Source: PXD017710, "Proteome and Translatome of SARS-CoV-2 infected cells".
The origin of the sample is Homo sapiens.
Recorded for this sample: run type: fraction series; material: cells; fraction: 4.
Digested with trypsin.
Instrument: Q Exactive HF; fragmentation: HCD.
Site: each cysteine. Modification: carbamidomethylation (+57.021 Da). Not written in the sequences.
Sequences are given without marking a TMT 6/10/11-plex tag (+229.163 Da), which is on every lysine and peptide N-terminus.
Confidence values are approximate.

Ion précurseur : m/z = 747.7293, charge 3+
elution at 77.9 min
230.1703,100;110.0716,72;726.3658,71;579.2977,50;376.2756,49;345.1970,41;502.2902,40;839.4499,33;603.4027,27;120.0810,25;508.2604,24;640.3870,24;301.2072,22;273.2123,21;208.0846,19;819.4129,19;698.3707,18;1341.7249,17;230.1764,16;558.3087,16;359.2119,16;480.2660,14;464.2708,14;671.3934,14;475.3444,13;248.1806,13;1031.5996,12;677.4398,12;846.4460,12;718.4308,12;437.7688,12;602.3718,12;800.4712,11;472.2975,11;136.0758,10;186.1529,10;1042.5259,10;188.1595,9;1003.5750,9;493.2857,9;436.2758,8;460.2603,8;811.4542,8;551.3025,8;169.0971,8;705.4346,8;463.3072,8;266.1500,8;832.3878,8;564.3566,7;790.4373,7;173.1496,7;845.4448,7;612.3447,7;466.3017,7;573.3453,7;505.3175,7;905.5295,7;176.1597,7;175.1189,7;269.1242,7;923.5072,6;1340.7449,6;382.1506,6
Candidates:
1) DYAFIHFDERDGAVK, 99%
Modifications: only the fixed ones
Formula: C97[13C]8H155N23[15N]2O29
Calculated monoisotopic mass: 2240.1632 Da
Backbone bonds with an ion: 11 of 14
Residues whose order the peaks leave open: H6-D8, G12-A13
Matched peaks:
y1 +K: 376.2756
y2 +V: 475.3444
y4 +GA: 603.4027
y5 +D: 718.4308
y6^2+ +R: 437.7688
y7 +E: 1003.5750
y7^2+: 502.2902
b1 +D: 345.1970
b2 +Y: 508.2604
b3 +A: 579.2977
b4 +F: 726.3658
b5 +I: 839.4499
y7-18^2+: 493.2857
a2: 480.2660
a3: 551.3025
a4: 698.3707
a5: 811.4542
imm H: 110.0716
imm F: 120.0810
imm Y: 136.0758
tag ion: 230.1703
Probably co-isolated: ETLMDLSTK/2 at m/z 748.43, with b2 460.2603, y3 564.3566, b3 573.3453, y4 677.4398, b5 819.4129, y6 923.5072